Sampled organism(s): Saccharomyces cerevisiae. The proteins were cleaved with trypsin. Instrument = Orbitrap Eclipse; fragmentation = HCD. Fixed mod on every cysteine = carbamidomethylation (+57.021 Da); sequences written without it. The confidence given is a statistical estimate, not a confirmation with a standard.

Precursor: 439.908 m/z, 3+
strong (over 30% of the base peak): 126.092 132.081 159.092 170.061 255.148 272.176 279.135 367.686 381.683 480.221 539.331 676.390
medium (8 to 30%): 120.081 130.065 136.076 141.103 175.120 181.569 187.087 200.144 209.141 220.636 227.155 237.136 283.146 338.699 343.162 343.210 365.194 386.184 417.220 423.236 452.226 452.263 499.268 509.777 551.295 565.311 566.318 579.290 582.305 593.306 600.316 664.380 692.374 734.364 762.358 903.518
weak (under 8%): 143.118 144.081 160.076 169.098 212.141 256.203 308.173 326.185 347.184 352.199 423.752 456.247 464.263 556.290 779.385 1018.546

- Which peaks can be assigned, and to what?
  126.09 is Imm-K(ac)-NH3, 141.10 is int PA-CO, 143.12 is Imm-K(ac), 159.09 is Imm-W, 169.10 is int PA, 175.12 is y1, 209.14 is int HV-CO, 220.64 is y4²⁺, 237.14 is int HV, 255.15 is y2-NH3, 272.18 is y2, 308.17 is int K(ac)H, 326.19 is y3-NH3, 338.70 is y6²⁺, 343.16 is int DGK(ac), 343.21 is y3, 365.19 is int GK(ac)H, 381.68 is b6-NH3²⁺, 423.24 is y4-NH3, 423.75 is y7²⁺, 452.26 is y8²⁺, 456.25 is int IDGK(ac), 464.26 is int GK(ac)HV, 480.22 is int DGK(ac)H, 509.78 is y9²⁺, 539.33 is y5, 566.32 is y10²⁺, 676.39 is y6, 762.36 is b6-NH3, 779.39 is b6, 903.52 is y8, 1018.55 is y9

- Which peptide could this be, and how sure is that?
  WIDGK(ac)HVPAPR, probability 99%

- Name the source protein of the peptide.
  ATP-dependent RNA helicase DED1 (DED1, P06634), residues 88 to 98.